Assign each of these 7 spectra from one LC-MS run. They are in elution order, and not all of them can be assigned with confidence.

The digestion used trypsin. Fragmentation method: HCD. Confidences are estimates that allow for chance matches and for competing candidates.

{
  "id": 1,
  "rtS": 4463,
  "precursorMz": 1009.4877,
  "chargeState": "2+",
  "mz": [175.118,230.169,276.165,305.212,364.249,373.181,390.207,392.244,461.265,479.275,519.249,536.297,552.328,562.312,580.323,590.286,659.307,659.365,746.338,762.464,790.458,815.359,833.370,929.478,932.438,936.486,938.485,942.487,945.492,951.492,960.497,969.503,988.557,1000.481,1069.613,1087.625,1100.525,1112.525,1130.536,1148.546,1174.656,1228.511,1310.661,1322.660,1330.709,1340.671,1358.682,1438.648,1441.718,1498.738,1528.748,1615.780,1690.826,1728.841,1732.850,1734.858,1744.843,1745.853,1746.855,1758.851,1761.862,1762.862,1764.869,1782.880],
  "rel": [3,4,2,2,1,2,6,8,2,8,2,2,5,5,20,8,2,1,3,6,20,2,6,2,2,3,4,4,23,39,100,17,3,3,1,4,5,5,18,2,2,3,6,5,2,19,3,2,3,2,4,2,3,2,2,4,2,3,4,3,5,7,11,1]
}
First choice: (tmtpro)-SSTPLPTVSSS(ph)AENTR
Certainty: medium
Also possible: (tmtpro)-SSTPLPTVSS(ph)SAENTR, very low
Too few site-determining ions to place the modification firmly.
Interpreted peaks for the first candidate:
175.12  y1
276.17  y2
305.21  whole tag
364.25  a1
373.18  y3-NH3
390.21  y3
392.24  b1
461.27  b2-H2O
479.28  b2
519.25  y4
552.33  a3
562.31  b3-H2O
580.32  b3
590.29  y5
659.31  y6-H3PO4
659.37  b4-H2O
746.34  y7-H3PO4
762.46  a5
790.46  b5
833.37  y8-H3PO4
932.44  y9-H3PO4
960.50  precursor-H3PO4++
988.56  b7
1000.48  precursor-H2O++
1069.61  b8-H2O
1087.63  b8
1130.54  y11-H3PO4
1174.66  b9
1228.51  y11
1330.71  b11-H3PO4
1340.67  y13-H3PO4
1438.65  y13
1441.72  y14-H3PO4
1528.75  y15-H3PO4

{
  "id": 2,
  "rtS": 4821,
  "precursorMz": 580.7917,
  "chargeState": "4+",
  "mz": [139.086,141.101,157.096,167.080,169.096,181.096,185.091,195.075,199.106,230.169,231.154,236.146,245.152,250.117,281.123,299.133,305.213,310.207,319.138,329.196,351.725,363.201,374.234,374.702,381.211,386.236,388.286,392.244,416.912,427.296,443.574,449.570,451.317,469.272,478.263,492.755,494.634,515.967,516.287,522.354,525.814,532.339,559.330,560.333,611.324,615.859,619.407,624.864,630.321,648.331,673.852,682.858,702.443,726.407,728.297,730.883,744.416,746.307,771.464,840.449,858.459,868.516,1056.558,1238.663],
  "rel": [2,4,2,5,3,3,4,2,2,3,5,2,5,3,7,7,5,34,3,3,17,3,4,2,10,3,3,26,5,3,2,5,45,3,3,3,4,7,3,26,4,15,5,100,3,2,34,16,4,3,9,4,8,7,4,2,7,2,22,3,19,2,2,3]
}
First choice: (tmtpro)-SPAPSNPTLS(ph)PST(ph)PAK(tmtpro)
Certainty: fairly high
Precursor mass error: -1.4 ppm
Residues whose order the peaks leave open: P2-A3, P4-S5, P7-T8, L9-S10, P11-T13
Interpreted peaks:
141.10  internal-PA-CO
157.10  internal-PS-CO
167.08  internal-PS-H2O
169.10  internal-PA
181.10  internal-PT-H2O
185.09  internal-PS
199.11  internal-PT
281.12  internal-PSN-H2O
299.13  internal-PSN
305.21  whole tag
310.21  y3++
351.73  y4-H3PO4++
392.24  b1
451.32  y1
492.76  y6++
522.35  y2
532.34  a3
560.33  b3
619.41  y3
682.86  y10-H3PO4++
702.44  y4-H3PO4
726.41  b5-H2O
744.42  b5
840.45  b6-H2O
858.46  b6
1056.56  b8
1238.66  b10-H3PO4

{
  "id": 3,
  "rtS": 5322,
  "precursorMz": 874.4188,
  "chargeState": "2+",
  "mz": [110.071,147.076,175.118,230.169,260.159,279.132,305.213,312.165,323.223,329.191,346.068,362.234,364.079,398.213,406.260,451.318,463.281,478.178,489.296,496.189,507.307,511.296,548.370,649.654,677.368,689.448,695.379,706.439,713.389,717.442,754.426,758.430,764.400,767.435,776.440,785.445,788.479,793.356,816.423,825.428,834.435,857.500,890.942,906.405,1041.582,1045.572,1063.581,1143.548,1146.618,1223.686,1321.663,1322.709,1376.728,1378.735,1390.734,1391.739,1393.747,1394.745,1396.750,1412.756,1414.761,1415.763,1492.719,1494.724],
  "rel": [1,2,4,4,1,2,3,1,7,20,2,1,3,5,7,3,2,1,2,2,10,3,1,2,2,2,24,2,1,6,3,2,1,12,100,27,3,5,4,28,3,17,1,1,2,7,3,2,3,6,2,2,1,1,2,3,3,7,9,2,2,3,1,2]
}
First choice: (tmtpro)-TTPLAS(ph)PSLS(ph)PGR
Certainty: high
Precursor mass error: -2.8 ppm
Residues whose order the peaks leave open: P3-L4, P7-L9, P11-G12
Interpreted peaks:
175.12  y1
305.21  whole tag
312.17  y3-NH3
329.19  y3
398.21  y4-H3PO4
406.26  b1
478.18  y4-H2O
489.30  b2-H2O
496.19  y4
507.31  b2
511.30  y5-H3PO4
689.45  a4
695.38  y7-H3PO4
717.44  b4
788.48  b5
793.36  y7
825.43  precursor-H3PO4++
857.50  b6-H3PO4
1041.58  b8-H3PO4
1143.55  y11-H3PO4
1321.66  b10-H3PO4

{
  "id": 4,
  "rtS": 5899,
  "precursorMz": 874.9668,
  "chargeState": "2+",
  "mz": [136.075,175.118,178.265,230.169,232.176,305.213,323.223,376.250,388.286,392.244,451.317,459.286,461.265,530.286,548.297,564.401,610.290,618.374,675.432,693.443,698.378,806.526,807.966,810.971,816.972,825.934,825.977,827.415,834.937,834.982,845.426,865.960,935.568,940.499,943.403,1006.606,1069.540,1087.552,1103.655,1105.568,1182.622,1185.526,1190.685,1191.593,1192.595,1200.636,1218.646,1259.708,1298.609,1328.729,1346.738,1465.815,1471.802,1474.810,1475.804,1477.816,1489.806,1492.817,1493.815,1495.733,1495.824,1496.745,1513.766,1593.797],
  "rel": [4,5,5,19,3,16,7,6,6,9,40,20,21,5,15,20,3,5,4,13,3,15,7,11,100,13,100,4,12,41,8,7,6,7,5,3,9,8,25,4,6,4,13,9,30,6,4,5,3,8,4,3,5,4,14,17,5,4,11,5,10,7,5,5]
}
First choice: (tmtpro)-SS(ph)SPAELELK(tmtpro)
Certainty: medium
Also possible: (tmtpro)-SSS(ph)PAELELK(tmtpro), very low
Too few site-determining ions to place the modification firmly.
Interpreted peaks for the first candidate:
305.21  whole tag
392.24  b1
451.32  y1
459.29  y5-H2O++
461.27  b2-H3PO4
548.30  b3-H3PO4
564.40  y2
675.43  y3-H2O
693.44  y3
806.53  y4
825.98  precursor-H3PO4++
845.43  b6-H3PO4
865.96  precursor-H2O++
935.57  y5
943.40  b6
1006.61  y6
1087.55  b8-H3PO4
1103.66  y7
1185.53  b8
1190.69  y8
1200.64  b9-H3PO4
1259.71  y9-H3PO4
1298.61  b9

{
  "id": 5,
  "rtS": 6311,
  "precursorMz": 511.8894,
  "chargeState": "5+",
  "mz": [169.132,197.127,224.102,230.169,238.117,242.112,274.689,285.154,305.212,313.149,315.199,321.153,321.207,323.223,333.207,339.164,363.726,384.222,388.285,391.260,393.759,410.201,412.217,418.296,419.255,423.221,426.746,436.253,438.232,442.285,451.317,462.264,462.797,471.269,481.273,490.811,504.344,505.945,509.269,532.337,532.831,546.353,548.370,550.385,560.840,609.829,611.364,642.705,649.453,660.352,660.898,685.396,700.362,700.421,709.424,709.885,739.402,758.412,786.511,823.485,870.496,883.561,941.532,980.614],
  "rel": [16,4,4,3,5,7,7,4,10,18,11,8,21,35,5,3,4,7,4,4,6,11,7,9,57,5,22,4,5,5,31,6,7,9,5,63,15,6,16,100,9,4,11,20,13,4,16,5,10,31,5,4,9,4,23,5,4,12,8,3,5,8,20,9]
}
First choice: (tmtpro)-NLPPSGAVPVTGT(ph)PPHVVK(tmtpro)
Certainty: high
Precursor mass error: -2.5 ppm
Residues whose order the peaks leave open: P3-G6, G12-T13
Interpreted peaks:
169.13  internal-VP-CO
197.13  internal-VP
224.10  internal-PSG-H2O
242.11  internal-PSG
305.21  whole tag
313.15  internal-PSGA
339.16  internal-PPSG
391.26  a1
393.76  y4++
410.20  internal-PPSGA
412.22  internal-PSGAV
419.26  b1
442.29  y5++
451.32  y1
490.81  y6++
504.34  a2
505.95  y11+++
509.27  internal-PPSGAV
532.34  b2
550.39  y2
560.84  y8-H3PO4++
609.83  y8++
611.36  y9-H3PO4++
649.45  y3
660.35  y9++
660.90  y10-H3PO4++
709.89  y10++
758.41  y11++
786.51  y4
870.50  b6
883.56  y5
941.53  b7
980.61  y6

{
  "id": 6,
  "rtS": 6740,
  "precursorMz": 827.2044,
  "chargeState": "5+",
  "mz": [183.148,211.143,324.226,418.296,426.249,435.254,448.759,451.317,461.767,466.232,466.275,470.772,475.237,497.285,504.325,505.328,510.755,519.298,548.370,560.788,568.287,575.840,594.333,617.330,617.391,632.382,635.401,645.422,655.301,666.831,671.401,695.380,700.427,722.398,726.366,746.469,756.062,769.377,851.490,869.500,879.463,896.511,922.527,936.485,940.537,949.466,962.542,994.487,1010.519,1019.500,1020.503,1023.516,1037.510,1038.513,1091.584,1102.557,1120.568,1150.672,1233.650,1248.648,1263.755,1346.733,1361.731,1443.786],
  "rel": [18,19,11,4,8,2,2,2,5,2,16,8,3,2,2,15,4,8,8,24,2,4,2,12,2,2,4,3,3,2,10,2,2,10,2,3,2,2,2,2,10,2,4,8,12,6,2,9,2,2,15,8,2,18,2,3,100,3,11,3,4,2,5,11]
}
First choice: no confident match

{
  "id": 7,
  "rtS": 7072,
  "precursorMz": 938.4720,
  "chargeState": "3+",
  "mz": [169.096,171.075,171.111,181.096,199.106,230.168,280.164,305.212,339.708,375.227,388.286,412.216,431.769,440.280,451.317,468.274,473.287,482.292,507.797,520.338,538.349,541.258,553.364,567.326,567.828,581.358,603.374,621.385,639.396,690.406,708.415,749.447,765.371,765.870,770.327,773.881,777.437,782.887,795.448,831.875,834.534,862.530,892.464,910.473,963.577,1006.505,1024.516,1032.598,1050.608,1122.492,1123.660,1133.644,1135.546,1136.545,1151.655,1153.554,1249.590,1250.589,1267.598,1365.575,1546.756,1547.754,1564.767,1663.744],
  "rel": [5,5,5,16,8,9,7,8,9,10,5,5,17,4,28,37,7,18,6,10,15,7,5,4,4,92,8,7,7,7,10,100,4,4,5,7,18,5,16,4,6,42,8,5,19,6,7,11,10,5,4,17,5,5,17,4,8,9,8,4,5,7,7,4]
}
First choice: (tmtpro)-YLPAITSTPTVNENDSS(ph)TSK(tmtpro)
Certainty: medium
Also possible: (tmtpro)-YLPAITSTPTVNENDS(ph)STSK(tmtpro), very low; (tmtpro)-YLPAITSTPTVNENDSST(ph)SK(tmtpro), very low
Too few site-determining ions to place the modification firmly.
Interpreted peaks for the first candidate:
169.10  internal-PA
171.11  internal-TP-CO
181.10  internal-TP-H2O
199.11  internal-TP
305.21  whole tag
412.22  internal-PTVN
440.28  a1
451.32  y1
468.27  b1
520.34  y2-H2O
538.35  y2
541.26  internal-PTVNE
553.36  a2
581.36  b2
621.39  y3-H2O
639.40  y3
708.42  y4-H3PO4
749.45  b4
782.89  y12-H3PO4++
795.45  y5-H3PO4
831.88  y12++
834.53  a5
862.53  b5
910.47  y6-H3PO4
963.58  b6
1024.52  y7-H3PO4
1032.60  b7-H2O
1050.61  b7
1122.49  y7
1123.66  a8
1133.64  b8-H2O
1151.66  b8
1153.55  y8-H3PO4
1267.60  y9-H3PO4
1365.58  y9
1564.77  y12-H3PO4